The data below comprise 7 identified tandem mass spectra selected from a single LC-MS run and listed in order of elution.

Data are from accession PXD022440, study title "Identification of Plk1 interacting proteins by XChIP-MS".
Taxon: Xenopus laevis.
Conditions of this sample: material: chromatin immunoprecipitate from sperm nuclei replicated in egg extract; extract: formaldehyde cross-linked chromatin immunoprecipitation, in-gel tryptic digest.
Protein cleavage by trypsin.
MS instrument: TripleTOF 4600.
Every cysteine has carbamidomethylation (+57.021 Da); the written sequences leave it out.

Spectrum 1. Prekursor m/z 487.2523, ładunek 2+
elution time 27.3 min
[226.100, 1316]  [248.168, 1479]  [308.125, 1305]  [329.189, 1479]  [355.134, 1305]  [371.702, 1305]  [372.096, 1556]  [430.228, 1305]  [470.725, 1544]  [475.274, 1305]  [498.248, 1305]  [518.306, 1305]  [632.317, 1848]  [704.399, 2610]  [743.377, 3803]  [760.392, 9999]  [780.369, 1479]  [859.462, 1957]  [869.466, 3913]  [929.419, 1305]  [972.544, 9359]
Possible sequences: {"NVQNEIEK": "90%"}
Elemental formula: C40H68N12O16
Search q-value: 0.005
Residues the ladder does not order: N4-K8
Ion assignments:
y7++ 430.228
y5 632.317
y6 760.392
y7 859.462

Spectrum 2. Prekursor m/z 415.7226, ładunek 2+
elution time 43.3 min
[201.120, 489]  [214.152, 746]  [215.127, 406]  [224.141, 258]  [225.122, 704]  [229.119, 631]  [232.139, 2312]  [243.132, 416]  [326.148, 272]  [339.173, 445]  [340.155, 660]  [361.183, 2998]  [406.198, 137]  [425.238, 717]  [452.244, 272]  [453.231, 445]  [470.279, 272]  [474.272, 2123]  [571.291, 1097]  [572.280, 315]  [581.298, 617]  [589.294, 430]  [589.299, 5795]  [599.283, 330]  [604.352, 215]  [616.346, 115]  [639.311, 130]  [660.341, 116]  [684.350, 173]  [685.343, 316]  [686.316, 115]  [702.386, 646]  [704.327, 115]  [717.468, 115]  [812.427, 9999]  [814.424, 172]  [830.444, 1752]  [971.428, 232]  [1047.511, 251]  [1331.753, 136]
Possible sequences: {"QLDLEGR": "99%"}
Elemental formula: C34H59N11O13
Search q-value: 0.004
Residues the ladder does not order: G6-R7
Ion assignments:
a2 214.152
b2-H2O 224.141
b2-NH3 225.122
y4-NH3++ 229.119
y2 232.139
b3-NH3 340.155
y3 361.183
b4-H2O 452.244
b4-NH3 453.231
y4 474.272
y5-H2O 571.291
b5-H2O 581.298
y5 589.294
b6-NH3 639.311
y6-NH3 685.343
y6 702.386

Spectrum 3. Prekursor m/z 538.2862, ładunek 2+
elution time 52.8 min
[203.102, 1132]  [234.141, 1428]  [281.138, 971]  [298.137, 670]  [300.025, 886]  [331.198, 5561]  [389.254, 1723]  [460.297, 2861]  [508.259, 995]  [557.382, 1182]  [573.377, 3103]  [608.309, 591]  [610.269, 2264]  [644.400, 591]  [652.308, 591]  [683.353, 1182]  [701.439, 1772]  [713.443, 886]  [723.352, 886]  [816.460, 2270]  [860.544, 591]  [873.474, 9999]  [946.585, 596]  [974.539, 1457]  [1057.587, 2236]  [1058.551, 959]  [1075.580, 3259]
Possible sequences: {"TTGDGSILPSK": "99%"}
Elemental formula: C45H78N12O18
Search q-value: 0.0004
Residues the ladder does not order: D4-G5, S6-L8, S10-K11
Ion assignments:
b2 203.102
y2 234.141
y3 331.198
y6 644.400
y8 816.460
y9 873.474

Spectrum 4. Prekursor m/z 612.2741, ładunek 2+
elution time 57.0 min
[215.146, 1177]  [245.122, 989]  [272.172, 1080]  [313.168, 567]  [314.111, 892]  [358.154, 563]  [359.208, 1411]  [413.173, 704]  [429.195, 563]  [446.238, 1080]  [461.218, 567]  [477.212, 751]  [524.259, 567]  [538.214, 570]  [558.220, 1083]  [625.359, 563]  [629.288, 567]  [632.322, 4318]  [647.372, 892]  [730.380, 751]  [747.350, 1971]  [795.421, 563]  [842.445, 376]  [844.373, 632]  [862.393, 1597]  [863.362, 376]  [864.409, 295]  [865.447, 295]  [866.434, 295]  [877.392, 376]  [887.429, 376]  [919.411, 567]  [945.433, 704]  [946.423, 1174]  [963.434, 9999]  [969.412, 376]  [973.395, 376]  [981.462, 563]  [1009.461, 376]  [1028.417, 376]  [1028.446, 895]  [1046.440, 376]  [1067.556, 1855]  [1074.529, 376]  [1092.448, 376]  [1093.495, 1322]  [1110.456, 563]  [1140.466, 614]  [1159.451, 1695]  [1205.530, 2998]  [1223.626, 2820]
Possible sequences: {"LM[Oxidation]TDDWSSPR": "99%"}
Elemental formula: C51H78N14O19S
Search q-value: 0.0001
Residues the ladder does not order: P9-R10
Ion assignments:
y2 272.172
y3 359.208
y4 446.238
b4 477.212
y5 632.322
y6 747.350
y7-H2O 844.373
y7 862.393
y8-H2O 945.433
y8 963.434
y9-H2O 1092.448
y9 1110.456

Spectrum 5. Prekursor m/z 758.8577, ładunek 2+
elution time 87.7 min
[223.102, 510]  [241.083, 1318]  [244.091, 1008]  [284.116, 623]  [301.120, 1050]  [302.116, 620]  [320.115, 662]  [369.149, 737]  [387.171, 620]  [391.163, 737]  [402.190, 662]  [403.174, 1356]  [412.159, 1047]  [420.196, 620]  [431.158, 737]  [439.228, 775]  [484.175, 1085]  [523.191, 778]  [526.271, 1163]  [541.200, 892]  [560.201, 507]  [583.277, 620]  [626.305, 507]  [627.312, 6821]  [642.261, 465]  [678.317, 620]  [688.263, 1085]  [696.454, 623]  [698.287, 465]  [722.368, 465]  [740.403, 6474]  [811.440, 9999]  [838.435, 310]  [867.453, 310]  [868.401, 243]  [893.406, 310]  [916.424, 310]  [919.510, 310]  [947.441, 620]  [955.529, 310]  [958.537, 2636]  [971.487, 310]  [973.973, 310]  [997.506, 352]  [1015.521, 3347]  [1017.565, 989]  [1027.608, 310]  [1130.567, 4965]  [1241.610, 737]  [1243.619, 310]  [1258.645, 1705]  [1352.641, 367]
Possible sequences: {"EEQDGFAITSYTR": "99%"}
Elemental formula: C65H97N17O25
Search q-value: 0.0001
Residues the ladder does not order: G5-F6, Y11-R13
Ion assignments:
b2-H2O 241.083
QDG internal 301.120
b3-H2O 369.149
DGFA internal 391.163
y3 439.228
b4-H2O 484.175
y4 526.271
b5-H2O 541.200
y5 627.312
b6-H2O 688.263
y6 740.403
y7 811.440
y9-H2O 997.506
y9 1015.521
y10 1130.567
y11-NH3 1241.610
y11 1258.645

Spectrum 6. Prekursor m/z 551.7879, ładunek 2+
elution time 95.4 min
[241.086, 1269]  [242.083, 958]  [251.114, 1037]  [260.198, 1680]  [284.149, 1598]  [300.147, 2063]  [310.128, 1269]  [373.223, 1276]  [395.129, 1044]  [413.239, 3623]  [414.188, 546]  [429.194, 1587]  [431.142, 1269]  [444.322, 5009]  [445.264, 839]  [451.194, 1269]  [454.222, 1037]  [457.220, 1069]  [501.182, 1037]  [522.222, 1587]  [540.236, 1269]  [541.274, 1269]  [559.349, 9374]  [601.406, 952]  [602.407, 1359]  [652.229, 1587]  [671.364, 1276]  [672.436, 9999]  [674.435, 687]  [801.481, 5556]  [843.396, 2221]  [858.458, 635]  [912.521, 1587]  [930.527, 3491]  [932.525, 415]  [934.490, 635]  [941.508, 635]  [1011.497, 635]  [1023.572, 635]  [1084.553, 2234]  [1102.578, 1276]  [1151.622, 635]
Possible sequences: {"GDEELDALIK": "99%"}
Elemental formula: C47H79N11O19
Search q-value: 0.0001
Residues the ladder does not order: G1-D2, A7-L8, I9-K10
Ion assignments:
y2 260.198
b4 431.142
y4 444.322
y5 559.349
y6 672.436
y7 801.481
b8 843.396
y8-H2O 912.521
y8 930.527
prec 1102.578

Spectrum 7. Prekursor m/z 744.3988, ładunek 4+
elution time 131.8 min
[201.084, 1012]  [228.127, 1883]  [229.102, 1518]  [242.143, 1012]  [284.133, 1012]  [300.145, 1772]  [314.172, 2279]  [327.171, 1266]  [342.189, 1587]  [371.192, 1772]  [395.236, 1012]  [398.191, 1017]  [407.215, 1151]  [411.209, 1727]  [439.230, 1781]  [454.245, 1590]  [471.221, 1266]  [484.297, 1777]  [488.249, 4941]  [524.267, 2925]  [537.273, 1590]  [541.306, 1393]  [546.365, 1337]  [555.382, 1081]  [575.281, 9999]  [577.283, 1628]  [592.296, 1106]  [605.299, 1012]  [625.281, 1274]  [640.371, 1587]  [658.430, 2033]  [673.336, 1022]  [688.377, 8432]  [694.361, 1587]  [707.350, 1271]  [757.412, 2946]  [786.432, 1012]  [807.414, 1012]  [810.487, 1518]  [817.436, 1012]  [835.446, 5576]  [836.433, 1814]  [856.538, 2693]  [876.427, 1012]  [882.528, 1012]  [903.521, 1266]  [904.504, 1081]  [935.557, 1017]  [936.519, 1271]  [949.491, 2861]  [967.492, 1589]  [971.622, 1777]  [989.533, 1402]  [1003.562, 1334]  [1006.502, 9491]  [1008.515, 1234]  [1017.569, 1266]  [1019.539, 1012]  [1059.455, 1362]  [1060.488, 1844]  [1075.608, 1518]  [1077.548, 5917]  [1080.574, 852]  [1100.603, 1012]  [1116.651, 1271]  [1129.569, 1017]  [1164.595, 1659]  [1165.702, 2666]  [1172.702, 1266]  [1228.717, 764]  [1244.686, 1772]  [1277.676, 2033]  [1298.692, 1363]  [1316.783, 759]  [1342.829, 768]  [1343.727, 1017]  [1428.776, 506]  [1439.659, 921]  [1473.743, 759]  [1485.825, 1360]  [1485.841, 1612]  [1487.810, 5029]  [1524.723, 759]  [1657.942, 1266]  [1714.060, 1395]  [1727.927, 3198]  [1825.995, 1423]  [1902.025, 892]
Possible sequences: {"AVAELVQVAGHPDVVINNAAGNFISPSER": "90%"}
Elemental formula: C130H208N38O42
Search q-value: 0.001
Residues the ladder does not order: A1-E4, L5-V8, A9-H11, P12-V15, I16-A19, P26-R29
Ion assignments:
b4 371.192
y4-NH3 471.221
y4 488.249
y5 575.281
y6 688.377
b8 810.487
y7-H2O 817.436
y7 835.446
y8 949.491
y9 1006.502
y10-NH3 1060.488
b11 1075.608
y10 1077.548
b15 1485.825